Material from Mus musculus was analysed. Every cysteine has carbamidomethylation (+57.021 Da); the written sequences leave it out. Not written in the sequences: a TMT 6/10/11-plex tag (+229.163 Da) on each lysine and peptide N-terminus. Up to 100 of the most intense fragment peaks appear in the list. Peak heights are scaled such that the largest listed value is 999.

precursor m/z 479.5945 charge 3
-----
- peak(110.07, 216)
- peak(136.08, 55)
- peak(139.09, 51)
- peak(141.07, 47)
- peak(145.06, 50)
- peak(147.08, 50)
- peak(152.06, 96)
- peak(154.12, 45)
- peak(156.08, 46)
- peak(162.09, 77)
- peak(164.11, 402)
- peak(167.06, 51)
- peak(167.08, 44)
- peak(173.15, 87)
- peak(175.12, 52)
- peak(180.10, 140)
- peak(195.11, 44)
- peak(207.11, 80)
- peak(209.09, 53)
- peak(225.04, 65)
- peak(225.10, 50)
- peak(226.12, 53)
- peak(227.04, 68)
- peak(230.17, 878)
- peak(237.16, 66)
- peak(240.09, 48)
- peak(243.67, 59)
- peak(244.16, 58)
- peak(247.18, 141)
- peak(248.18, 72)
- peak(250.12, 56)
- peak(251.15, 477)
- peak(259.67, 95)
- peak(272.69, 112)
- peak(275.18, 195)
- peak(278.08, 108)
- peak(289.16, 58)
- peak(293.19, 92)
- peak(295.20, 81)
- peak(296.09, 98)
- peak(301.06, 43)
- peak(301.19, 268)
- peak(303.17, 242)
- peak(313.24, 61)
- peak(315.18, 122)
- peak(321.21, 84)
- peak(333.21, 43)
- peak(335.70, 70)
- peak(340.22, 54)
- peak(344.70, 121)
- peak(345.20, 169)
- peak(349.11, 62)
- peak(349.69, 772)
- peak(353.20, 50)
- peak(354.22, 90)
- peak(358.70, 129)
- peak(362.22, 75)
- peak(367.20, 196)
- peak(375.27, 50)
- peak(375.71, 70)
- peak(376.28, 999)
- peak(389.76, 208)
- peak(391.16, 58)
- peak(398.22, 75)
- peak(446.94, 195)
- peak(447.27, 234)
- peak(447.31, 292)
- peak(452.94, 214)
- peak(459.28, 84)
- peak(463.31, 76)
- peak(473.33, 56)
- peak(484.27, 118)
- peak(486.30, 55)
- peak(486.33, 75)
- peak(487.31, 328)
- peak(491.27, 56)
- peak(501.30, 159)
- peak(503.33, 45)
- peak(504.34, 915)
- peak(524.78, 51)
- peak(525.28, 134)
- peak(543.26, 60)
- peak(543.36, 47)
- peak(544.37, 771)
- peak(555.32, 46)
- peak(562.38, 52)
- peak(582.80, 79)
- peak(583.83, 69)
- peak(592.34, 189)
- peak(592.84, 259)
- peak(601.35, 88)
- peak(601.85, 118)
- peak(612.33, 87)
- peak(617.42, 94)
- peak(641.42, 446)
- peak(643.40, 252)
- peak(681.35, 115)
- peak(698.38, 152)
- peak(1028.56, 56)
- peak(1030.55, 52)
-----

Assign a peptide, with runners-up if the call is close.
1) DRQS[Phospho]PPAK 0.99

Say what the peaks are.
230.17 is intact tag, 251.15 is b2 2+, 272.69 is y3 2+, 315.18 is b3 2+, 321.21 is y4 2+, 345.20 is b1, 349.69 is b4-H3PO4 2+, 376.28 is y1, 398.22 is b5-H3PO4 2+, 446.94 is p-H3PO4 3+, 447.27 is p-H3PO4 3+ isotope, 447.31 is y2, 484.27 is b2-NH3, 501.30 is b2, 544.37 is y3, 612.33 is b3-NH3, 641.42 is y4, 698.38 is b4-H3PO4

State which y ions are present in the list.
y1, y2, y3 and y4.